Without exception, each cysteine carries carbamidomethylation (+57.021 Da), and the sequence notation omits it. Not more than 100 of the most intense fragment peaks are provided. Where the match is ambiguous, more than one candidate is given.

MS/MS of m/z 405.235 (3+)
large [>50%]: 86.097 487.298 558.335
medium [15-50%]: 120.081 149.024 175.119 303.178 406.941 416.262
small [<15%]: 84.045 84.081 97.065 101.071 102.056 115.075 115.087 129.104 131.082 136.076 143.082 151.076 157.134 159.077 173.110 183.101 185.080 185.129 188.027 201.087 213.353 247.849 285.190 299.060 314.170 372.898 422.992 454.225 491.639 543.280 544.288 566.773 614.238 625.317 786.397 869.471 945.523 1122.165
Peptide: ASAELALAALQR (secure)
Elemental formula: C52H92N16O17 | Bonds covered: 7 of 11 | Protein's organism: Pseudomonas aeruginosa | Stretches of unproven order: A1-S2, A3-A6
Fragment ions:
* 175.12 = y1 +R
* 303.18 = y2 +Q
* 416.26 = y3 +L
* 487.30 = y4 +A
* 558.34 = y5 +A
* 159.08 = b2 +AS
* 543.28 = b6
* 454.23 = b5-H2O
* 131.08 = a2
* 115.09 = AA-CO internal
* 143.08 = AA internal
* 157.13 = LA-CO internal
* 185.13 = LA internal
* 201.09 = AE internal
* 314.17 = AEL internal
* 84.05 = immonium E-H2O
* 86.10 = immonium L/I
* 101.07 = immonium Q
* 102.06 = immonium E

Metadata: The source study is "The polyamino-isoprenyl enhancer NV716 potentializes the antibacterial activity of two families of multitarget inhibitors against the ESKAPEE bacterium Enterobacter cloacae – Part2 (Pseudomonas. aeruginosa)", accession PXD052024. The origin of the sample is Pseudomonas aeruginosa BWHPSA046. Conditions of this sample: strain: PAO1; material: total cell lysate; extract: streptavidin enrichment of desthiobiotin-clicked proteins. Digestion protease: trypsin. The mass spectrometer was Q Exactive Plus. Fragment peaks have been charge-reduced to 1+ wherever their charge could be determined.